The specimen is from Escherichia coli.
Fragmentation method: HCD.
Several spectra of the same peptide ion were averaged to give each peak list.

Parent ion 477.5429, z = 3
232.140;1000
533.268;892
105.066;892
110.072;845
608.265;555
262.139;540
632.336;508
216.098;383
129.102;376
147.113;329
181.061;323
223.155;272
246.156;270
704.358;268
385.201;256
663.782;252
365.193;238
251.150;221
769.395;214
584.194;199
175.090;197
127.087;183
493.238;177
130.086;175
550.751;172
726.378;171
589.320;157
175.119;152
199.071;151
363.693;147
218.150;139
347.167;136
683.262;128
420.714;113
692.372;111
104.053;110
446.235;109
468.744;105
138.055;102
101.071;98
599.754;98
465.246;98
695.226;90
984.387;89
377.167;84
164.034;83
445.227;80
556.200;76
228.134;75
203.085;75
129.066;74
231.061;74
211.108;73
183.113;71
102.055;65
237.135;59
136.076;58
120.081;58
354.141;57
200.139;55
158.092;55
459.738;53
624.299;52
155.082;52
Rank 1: SQN(deam)DSEHVSVDGR [99%]
Mods: deamidation on N3; Calculated monoisotopic mass: 1429.6070 Da; Share of listed intensity explained: 47%; Bonds covered: 10 of 12; Organism: Escherichia coli; Order not shown by the fragments: S1-Q2, S5-E6
Interpreted peaks: 101.071 is Q immonium; 102.055 is E immonium; 110.072 is H immonium; 158.092 is y1-NH3; 175.119 is y1; 199.071 is b2-NH3; 216.098 is b2; 231.061 is int. N(deam)D; 232.140 is y2; 237.135 is int. HV; 347.167 is y3; 354.141 is int. SEH; 385.201 is y7(2+); 446.235 is y4; 493.238 is y9(2+); 533.268 is y5; 550.751 is y10(2+); 599.754 is y11-NH3(2+); 608.265 is y11(2+); 632.336 is y6; 663.782 is y12-NH3(2+); 769.395 is y7